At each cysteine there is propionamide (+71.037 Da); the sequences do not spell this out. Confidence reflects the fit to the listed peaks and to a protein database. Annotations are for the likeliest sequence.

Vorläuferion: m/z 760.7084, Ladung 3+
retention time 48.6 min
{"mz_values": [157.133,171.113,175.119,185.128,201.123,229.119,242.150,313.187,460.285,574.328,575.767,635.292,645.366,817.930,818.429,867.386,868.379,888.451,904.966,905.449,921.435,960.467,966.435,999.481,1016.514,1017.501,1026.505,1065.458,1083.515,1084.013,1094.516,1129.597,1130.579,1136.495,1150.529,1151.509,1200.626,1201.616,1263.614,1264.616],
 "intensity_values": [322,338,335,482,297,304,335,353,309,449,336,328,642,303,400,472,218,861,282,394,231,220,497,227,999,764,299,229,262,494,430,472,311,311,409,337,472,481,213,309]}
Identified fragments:
* 175.119 = y1
* 460.285 = y4
* 574.328 = y5
* 645.366 = y6
* 888.451 = y8
* 1017.501 = y9
* 1130.579 = y10
* 1201.616 = y11
* 818.429 = y15++
* 905.449 = y16++
* 1026.505 = y18++
* 1084.013 = y19++
* 229.119 = b2
* 1150.529 = b10
* 575.767 = b10++
* 1263.614 = b11
* 999.481 = y9-H2O
* 960.467 = y17-H2O++
* 201.123 = a2
* 157.133 = int LA-CO
* 185.128 = int LA
* 1264.616 = b11 13C
Leading candidate: IDNQCPSHLAIQ(deam)ENANTLAR - 0.85 or IDNQCPSHLAIQENANTLAR at M+1 - 0.10
Mods: deamidation on Q12; Error: +3.0 ppm; Explained intensity: 56%; Protein: Fructose-bisphosphate aldolase B (ALDOB, Q3T0S5); Residues: 154-173; Species: Bos taurus; Residues whose order the peaks leave open: N3-Q4, P6-L9, E13-N14, T17-A19

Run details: The sample material stems from Bos taurus. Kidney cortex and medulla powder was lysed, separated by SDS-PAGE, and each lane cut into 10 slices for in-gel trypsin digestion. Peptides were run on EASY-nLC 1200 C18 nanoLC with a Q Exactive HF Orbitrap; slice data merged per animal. Sample details: strain: German Holstein; material: kidney cortex and medulla; medium: total mixed ration, 15% crude protein. The proteins had been digested by trypsin. Instrument = Q Exactive HF.